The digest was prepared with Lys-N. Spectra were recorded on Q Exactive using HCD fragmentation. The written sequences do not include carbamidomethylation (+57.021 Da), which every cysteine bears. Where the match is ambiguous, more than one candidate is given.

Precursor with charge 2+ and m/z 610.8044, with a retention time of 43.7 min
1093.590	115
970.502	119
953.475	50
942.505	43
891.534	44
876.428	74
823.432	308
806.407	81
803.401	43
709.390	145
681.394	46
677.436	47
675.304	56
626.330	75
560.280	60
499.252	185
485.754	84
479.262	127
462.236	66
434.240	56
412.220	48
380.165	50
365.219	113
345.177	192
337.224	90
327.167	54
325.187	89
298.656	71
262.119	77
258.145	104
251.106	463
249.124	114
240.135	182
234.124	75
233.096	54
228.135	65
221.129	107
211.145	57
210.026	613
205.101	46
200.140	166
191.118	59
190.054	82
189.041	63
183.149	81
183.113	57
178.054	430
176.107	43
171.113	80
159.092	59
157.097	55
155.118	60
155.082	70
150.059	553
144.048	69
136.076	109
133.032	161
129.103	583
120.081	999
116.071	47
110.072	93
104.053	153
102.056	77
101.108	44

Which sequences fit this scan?
KESPGPLNFTM
Posterior probability: 99%

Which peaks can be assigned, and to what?
101.108: a1
102.056: imm. E
104.053: imm. M
120.081: imm. F
150.059: y1
155.082: int(PG)
183.149: int(PL-CO)
200.140: int(LN-CO)
211.145: int(PL)
221.129: int(FT-CO)
228.135: int(LN)
233.096: y2-H2O
234.124: int(NF-CO)
240.135: b2-H2O
249.124: int(FT)
251.106: y2
258.145: b2
262.119: int(NF)
298.656: b6^2+
325.187: int(PLN)
327.167: b3-H2O
345.177: b3
365.219: int(PGPL)
380.165: y3-H2O
412.220: b8^2+
479.262: int(PGPLN)
485.754: b9^2+
499.252: b5
626.330: int(PGPLNF)
681.394: a7
709.390: b7
806.407: b8-NH3
823.432: b8
876.428: y8
942.505: a9
953.475: b9-NH3
970.502: b9

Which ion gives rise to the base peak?
mz=120.081; ion=imm. F; description=the immonium ion of phenylalanine

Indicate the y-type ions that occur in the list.
y1, y2 and y8.

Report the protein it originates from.
Uncharacterized protein (BOX15_Mlig010589g1, A0A267DI56), residues 73 to 83; it is shared, with other genes numbering 2.